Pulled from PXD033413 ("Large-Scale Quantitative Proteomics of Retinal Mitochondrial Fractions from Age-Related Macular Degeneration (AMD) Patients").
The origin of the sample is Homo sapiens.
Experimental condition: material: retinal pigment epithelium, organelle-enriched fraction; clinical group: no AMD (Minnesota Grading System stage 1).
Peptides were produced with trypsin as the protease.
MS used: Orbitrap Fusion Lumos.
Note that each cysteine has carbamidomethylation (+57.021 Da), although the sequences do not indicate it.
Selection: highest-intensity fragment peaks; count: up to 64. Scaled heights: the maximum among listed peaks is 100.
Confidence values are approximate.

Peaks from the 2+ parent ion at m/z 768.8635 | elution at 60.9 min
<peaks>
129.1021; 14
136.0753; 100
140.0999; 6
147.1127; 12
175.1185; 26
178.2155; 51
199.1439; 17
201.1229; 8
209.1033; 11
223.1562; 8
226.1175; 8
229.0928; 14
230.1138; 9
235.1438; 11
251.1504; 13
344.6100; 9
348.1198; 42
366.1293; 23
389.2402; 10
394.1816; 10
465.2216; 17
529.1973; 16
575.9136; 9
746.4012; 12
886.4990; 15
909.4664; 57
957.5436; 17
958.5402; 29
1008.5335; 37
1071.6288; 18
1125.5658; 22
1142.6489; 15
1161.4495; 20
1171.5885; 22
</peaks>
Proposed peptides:
1. DSYYVYTQQELK, probability 0.99
Calculated mass: 1535.7144 Da
Intensity explained: 50%
Backbone bonds with an ion: 6 of 11
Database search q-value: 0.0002
From protein: Dedicator of cytokinesis protein 5 (DOCK5, Q9H7D0)
Residues: 1286-1297
Organism: Homo sapiens
Measured neutral mass: 1535.712 Da
Fragment annotation: 129.10 [y(1)-H2O], 136.08 [immonium Y], 147.11 [y(1)], 230.11 [internal TQ], 348.12 [b(3)-H2O], 366.13 [b(3)], 389.24 [y(3)], 529.20 [b(4)], 746.40 [y(6)], 909.47 [y(7)], 1008.53 [y(8)], 1171.59 [y(9)]